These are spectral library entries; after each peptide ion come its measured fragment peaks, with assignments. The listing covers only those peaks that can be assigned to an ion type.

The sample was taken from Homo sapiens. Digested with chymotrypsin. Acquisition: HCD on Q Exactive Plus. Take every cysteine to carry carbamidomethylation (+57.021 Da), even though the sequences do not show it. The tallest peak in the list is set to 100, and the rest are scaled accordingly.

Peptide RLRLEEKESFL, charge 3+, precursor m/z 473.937
102.055 ... 11 (Imm-E); 120.081 ... 100 (Imm-F); 132.102 ... 54 (y1); 213.649 ... 5 (b3^2+);
279.170 ... 17 (y2); 334.713 ... 6 (b5^2+); 399.235 ... 9 (b6^2+); 454.767 ... 4 (b7-NH3^2+);
463.283 ... 28 (b7^2+); 467.932 ... 9 (precursor-H2O^3+); 468.267 ... 10 (precursor-H2O^3+ isotope); 518.798 ... 21 (b8-H2O^2+);
527.804 ... 40 (b8^2+); 562.314 ... 48 (b9-H2O^2+); 571.322 ... 29 (b9^2+); 635.850 ... 9 (b10-H2O^2+);
636.345 ... 10 (b10-NH3^2+); 644.854 ... 50 (b10^2+); 780.436 ... 4 (b6-NH3)
Confidence: 99%